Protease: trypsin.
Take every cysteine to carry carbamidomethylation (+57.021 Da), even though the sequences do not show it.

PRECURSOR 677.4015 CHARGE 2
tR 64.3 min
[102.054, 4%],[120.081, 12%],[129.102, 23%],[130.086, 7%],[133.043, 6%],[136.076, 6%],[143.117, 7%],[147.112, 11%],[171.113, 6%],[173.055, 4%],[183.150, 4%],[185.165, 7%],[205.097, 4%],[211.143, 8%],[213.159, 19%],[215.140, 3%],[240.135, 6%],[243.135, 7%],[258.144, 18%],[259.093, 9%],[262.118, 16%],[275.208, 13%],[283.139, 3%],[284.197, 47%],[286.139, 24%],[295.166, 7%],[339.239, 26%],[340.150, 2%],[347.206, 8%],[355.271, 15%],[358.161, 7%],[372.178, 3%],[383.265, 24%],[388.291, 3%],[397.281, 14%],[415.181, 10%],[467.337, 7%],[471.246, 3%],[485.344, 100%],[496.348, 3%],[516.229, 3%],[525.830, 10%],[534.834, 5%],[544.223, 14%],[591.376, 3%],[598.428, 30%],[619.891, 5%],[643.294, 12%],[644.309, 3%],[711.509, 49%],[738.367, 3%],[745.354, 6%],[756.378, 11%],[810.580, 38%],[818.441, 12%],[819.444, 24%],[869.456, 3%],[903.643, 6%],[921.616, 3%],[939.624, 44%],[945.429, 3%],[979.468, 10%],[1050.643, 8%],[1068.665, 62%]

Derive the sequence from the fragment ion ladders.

The precursor is at m/z 677.4015, its charge is 2+, and its neutral mass is 1352.788 Da.

y ions in order from the C-terminus, measured from water plus a proton (19.018):
y1 147.112: +128.094 = K
y2 275.208: +128.096 = K
y3 388.291: +113.083 = L/I
y4 485.344: +97.053 = P
y5 598.428: +113.084 = L/I
y6 711.509: +113.081 = L/I
y7 810.580: +99.071 = V
y8 939.624: +129.044 = E
y9 1068.665: +129.041 = E
The gap from the last y ion to the whole peptide (MH+) is 285.13, which corresponds to a mass that would fit E + R, or V + W

Here is the b series, read from the N-terminus and starting from a proton (1.007):
b2 173.055: +172.048 = a mass that would fit D + G
b3 286.139: +113.084 = L/I
b4 415.181: +129.042 = E
b5 544.223: +129.042 = E
b6 643.294: +99.071 = V
b7 756.378: +113.084 = L/I
b8 869.456: +113.078 = L/I

So far the sequence reads <gap 172.048>LEEVLLPLKK, with masses in place of the unread parts. L is written for L/I.

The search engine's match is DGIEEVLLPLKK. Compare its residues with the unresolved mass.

DG accounts for the 172.048 gap (calc. 172.048).
The whole peptide comes to 1352.792 Da, against 1352.788 measured.

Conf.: very high
Peaks accounted for: 485.344 -> y4, 1068.665 -> y9, 711.509 -> y6, 939.624 -> y8, 810.580 -> y7, 598.428 -> y5, 339.239 -> int(PLK), 286.139 -> b3, 129.102 -> y1-H2O, 213.159 -> int(VL), 258.144 -> a3, 397.281 -> y7-NH3 2+, 544.223 -> b5, 275.208 -> y2, 643.294 -> b6, 147.112 -> y1, 756.378 -> b7, 415.181 -> b4, 525.830 -> y9-H2O 2+, 259.093 -> int(EE), 211.143 -> int(LP), 1050.643 -> y9-H2O, 185.165 -> int(VL-CO), 243.135 -> int(IE), 358.161 -> int(EEV), 143.117 -> int(GI-CO), 130.086 -> y1-NH3, 467.337 -> y4-H2O, 171.113 -> int(GI), 619.891 -> y11 2+, 534.834 -> y9 2+, 102.054 -> imm. E, 183.150 -> int(LP-CO), 173.055 -> b2, 869.456 -> b8, 738.367 -> b7-H2O, 215.140 -> int(IE-CO), 921.616 -> y8-H2O, 516.229 -> a5, 388.291 -> y3, 591.376 -> y10 2+, 372.178 -> int(IEE), 471.246 -> int(IEEV), 340.150 -> int(EEV-H2O)